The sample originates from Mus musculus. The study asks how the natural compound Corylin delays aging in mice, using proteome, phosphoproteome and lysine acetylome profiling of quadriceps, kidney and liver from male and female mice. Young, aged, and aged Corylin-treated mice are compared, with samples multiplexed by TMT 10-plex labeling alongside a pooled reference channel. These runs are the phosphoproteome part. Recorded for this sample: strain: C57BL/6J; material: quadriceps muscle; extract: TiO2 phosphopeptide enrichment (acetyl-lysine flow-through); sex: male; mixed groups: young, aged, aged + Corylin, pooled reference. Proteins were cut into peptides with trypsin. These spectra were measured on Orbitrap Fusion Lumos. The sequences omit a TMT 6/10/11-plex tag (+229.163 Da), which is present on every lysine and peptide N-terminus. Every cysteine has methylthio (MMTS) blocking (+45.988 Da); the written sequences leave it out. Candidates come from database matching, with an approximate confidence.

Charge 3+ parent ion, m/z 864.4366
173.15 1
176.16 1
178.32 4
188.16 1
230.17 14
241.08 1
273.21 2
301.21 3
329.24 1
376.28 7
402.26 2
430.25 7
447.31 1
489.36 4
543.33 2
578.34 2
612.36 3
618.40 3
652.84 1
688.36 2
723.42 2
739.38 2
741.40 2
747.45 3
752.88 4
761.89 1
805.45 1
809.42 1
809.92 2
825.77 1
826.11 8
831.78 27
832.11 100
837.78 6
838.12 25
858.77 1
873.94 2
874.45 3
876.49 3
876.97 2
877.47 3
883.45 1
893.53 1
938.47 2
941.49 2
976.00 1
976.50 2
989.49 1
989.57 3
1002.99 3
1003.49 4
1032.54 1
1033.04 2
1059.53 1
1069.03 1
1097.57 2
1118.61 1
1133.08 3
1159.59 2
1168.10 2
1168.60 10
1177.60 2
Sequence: AELS[+79.9663]EGKCAELEEELK [confident, 99%]
Modified residues: phosphorylation on S4
Molecular formula: C99[13C]12H187N21[15N]3O39PS2
Monoisotopic mass: 2590.2880 Da
Precursor mass error: -0.0 ppm
Matched intensity: 41%
Backbone bonds with an ion: 12 of 15
Protein: Tropomyosin alpha-1 chain (Tpm1, P58771)
Location: 183-198
Taxon: Mus musculus
Stretches of unproven order: G6-A9
Fragment ions:
- precursor-H3PO4+++, 831.78
- intact tag, 230.17
- y1, 376.28
- b2, 430.25
- y2, 489.36
- b14-H3PO4++ iso1, 1003.49
- b10-H3PO4++, 752.88
- y4, 747.45
- y11++ iso1, 877.47
- y3, 618.40
- b1, 301.21
- b4-H3PO4, 612.36
- y6, 989.57
- y5, 876.49
- b14-H3PO4++, 1002.99
- b12-H3PO4++ iso1, 874.45
- y14-H3PO4++ iso1, 1033.04
- y11++, 876.97
- a1, 273.21
- b12-H3PO4++, 873.94
- b7-H3PO4++, 578.34
- b3, 543.33
- y13-H3PO4++ iso1, 976.50
- b5-H3PO4, 741.40
- b13-H3PO4++, 938.47
- b11-H3PO4++ iso1, 809.92
- a2, 402.26
- b9-H3PO4++, 688.36
- y12++, 941.49
- y14-H3PO4++, 1032.54
- y7, 1118.61
- y13-H3PO4++, 976.00
- precursor-NH3+++, 858.77
- b15-H3PO4++, 1059.53
- b11-H3PO4++, 809.42
- b8-H3PO4++, 652.84